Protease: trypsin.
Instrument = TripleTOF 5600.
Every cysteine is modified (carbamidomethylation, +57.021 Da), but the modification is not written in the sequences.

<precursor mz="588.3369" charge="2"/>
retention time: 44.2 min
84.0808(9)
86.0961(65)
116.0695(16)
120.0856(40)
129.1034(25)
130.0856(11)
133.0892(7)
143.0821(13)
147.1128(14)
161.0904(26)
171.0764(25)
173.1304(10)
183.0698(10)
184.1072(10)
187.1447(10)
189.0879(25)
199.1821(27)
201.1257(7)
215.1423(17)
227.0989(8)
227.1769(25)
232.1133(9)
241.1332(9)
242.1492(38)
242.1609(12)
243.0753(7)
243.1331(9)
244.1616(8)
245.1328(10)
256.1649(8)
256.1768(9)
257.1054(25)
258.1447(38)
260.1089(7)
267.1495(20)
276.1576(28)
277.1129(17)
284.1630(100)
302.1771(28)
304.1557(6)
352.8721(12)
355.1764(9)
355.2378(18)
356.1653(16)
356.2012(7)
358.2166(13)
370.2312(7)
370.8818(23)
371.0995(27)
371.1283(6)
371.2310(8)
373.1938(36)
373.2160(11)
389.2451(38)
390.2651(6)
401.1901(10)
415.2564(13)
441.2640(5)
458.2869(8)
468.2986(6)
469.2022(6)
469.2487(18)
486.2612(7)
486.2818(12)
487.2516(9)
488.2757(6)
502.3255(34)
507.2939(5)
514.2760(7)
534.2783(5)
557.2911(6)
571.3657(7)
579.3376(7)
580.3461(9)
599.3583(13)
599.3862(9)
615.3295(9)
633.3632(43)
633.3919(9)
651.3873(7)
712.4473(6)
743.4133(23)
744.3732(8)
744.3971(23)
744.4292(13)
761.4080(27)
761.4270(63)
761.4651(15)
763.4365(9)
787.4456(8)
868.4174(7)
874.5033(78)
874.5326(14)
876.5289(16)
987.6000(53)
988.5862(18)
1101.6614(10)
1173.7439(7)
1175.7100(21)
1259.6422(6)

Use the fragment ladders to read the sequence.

Precursor neutral mass is 1174.659 Da (m/z 588.3369, charge state 2+).

y ladder, starting at 19.018 for water plus a proton, read from the C-terminus:
y1 147.1128: +128.0950 = K
y2 276.1576: +129.0448 = E
y3 389.2451: +113.0875 = L/I
y4 502.3255: +113.0804 = L/I
y5 633.3632: +131.0377 = M
y6 761.4270: +128.0638 = Q
y7 874.5033: +113.0763 = L/I
y8 987.6000: +113.0967 = L/I
Difference between MH+ and the last y ion: 188.07 = possibly G + M, or S + T (order not shown)

b-ion series, N-terminus onward, starting at 1.007 (a proton):
b2 189.0879: +188.0806 = possibly G + M, or S + T (order not shown)
b4 415.2564: +226.1685 = maybe L/I + L/I
b? 787.4456: +372.1892 = residues not identified by this step
Last b ion to MH+ minus water: 370.21 = residues not identified by this step

These steps get as far as (188.0806 Da)LLQMLLEK, leaving the gaps open. Leu and Ile weigh the same, so both are written L.

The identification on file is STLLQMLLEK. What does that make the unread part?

The gap of 188.0806 is ST, calculated 188.080.
Whole peptide: calculated 1174.663 Da, measured 1174.659.

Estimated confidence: very strong
Peak labels:
284.16  b3-H2O
874.50  y7
86.10  imm. L/I
761.43  y6
987.60  y8
633.36  y5
242.15  LQ internal
389.25  y3
258.14  y2-H2O
373.19  LQM internal
502.33  y4
276.16  y2
199.18  LL-CO internal
161.09  a2
129.10  y1-H2O
189.09  b2
171.08  b2-H2O
227.18  LL internal
743.41  y6-H2O
744.40  y6-NH3
355.24  LLQ internal
215.14  TL internal
147.11  y1
415.26  b4
358.22  MLL internal
130.09  y1-NH3
187.14  TL-CO internal
245.13  ML internal
232.11  QM-CO internal
84.08  imm. K-NH3
243.13  LE internal
371.23  y3-H2O
787.45  b7
579.34  prec-H2O++
260.11  QM internal